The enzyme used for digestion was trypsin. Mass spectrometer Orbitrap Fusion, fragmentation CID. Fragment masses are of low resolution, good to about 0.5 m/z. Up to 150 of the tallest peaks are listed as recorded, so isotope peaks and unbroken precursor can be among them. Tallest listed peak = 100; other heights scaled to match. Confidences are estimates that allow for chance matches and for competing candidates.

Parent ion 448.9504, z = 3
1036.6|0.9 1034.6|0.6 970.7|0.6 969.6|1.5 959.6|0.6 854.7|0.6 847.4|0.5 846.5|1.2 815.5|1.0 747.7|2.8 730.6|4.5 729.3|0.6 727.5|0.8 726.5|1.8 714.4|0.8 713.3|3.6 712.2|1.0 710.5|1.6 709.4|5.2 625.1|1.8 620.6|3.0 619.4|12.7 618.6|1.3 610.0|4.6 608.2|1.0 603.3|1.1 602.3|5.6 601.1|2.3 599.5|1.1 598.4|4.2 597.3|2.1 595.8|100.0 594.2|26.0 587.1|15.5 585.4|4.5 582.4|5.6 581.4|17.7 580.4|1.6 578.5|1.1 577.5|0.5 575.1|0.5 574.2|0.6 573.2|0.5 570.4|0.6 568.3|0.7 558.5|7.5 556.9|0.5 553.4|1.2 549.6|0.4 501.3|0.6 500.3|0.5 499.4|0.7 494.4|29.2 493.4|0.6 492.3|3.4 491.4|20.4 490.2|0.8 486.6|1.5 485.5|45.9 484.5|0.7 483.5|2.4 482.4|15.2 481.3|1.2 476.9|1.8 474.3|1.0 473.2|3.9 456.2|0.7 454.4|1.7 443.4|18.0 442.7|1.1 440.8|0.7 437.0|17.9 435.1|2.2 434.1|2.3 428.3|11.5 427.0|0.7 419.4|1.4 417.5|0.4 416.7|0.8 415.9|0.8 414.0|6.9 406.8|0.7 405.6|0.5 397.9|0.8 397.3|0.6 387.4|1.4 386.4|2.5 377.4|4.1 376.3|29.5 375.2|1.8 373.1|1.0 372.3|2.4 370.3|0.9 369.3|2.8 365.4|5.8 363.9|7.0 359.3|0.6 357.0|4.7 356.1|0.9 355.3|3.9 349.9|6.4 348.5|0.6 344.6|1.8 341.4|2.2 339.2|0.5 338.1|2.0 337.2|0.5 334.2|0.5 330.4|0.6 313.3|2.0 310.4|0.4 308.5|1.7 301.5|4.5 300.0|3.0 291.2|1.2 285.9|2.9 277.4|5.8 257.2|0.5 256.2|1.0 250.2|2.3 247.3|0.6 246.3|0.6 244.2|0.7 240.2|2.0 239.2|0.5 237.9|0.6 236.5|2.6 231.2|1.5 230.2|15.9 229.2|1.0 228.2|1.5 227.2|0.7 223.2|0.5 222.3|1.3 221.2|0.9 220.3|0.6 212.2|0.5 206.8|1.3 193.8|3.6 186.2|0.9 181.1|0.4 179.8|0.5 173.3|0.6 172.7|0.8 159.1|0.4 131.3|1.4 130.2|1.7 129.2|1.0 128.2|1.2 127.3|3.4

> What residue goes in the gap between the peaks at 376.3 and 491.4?
The spacing comes out at 115.1. That corresponds to aspartate (D), residue mass 115.0.

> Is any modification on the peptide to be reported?
Yes; a TMT 6/10/11-plex tag on the N-terminus and a TMT 6/10/11-plex tag on K7.

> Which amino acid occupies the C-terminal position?
Lysine, K.

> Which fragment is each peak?
ion	m/z
y1	376.3
y2	491.4
y3	619.4
b1	386.4
b1++	193.8
b2++	250.2
b3	598.4
b4++	363.9
b5++	428.3
b6++	485.5
y3-NH3	602.3
b2-NH3	482.4
b3-NH3	581.4
prec-H2O+++	443.4
y1 isotope	377.4
b2-NH3 isotope	483.5
y2 isotope	492.3
b3-NH3 isotope	582.4
b3 isotope	599.5
y3-NH3 isotope	603.3
y3 isotope	620.6

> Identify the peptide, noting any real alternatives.
(tmt)-RLVQQDK(tmt) (prob. 0.99)

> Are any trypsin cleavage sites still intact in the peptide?
missed=1; after R1.

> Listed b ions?
b1, b2, b3, b4, b5 and b6.